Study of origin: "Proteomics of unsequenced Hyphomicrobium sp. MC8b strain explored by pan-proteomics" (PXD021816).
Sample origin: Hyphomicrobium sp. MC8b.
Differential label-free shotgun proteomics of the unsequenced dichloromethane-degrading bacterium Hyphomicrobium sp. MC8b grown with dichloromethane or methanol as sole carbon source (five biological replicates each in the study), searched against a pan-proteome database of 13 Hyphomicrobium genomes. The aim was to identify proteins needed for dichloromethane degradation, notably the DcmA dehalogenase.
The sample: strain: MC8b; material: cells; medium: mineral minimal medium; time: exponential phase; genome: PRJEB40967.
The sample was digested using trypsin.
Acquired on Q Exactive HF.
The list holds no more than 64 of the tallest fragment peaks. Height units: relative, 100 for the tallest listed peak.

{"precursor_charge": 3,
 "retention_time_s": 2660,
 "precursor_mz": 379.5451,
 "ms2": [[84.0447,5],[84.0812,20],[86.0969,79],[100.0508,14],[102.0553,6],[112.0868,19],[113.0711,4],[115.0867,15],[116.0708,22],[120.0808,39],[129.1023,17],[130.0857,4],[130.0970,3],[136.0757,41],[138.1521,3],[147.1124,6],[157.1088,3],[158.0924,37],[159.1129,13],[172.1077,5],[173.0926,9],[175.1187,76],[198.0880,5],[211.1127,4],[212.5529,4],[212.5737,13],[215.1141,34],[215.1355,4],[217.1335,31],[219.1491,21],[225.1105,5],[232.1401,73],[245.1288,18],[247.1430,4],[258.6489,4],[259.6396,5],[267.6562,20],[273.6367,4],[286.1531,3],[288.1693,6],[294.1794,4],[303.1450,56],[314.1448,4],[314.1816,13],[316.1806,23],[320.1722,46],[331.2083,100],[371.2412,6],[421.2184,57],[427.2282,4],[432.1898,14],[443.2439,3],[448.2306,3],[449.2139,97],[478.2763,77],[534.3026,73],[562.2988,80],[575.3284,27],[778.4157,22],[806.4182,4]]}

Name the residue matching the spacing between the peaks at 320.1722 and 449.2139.
The peaks are 129.0417 apart, matching glutamate (E) with residue mass 129.0426.

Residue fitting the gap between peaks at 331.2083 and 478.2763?
The gap is 147.0680, which matches phenylalanine (F), residue mass 147.0684.

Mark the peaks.
y1 175.1187
y2 232.1401
y3 331.2083
y4 478.2763
y5 575.3284
y5²⁺ 288.1693
b2 320.1722
b3 449.2139
b3²⁺ 225.1105
b4 562.2988
b6 806.4182
y1-H2O 157.1088
y1-NH3 158.0924
y2-NH3 215.1141
y3-NH3 314.1816
b2-NH3 303.1450
b3-NH3 432.1898
a3 421.2184
a4 534.3026
int(PF-CO) 217.1335
int(FV-CO) 219.1491
int(PF) 245.1288
int(FV) 247.1430
int(RE) 286.1531
immonium E-H2O 84.0447
immonium L/I 86.0969
immonium E 102.0553
immonium R-NH3 112.0868
immonium F 120.0808
immonium Y 136.0757

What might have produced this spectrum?
YRELPFVGR
How sure: 99%

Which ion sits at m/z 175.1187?
It is y1 at m/z 175.1187: the last residue (R), charge 1+.

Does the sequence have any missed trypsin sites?
Uncut after R2; total 1.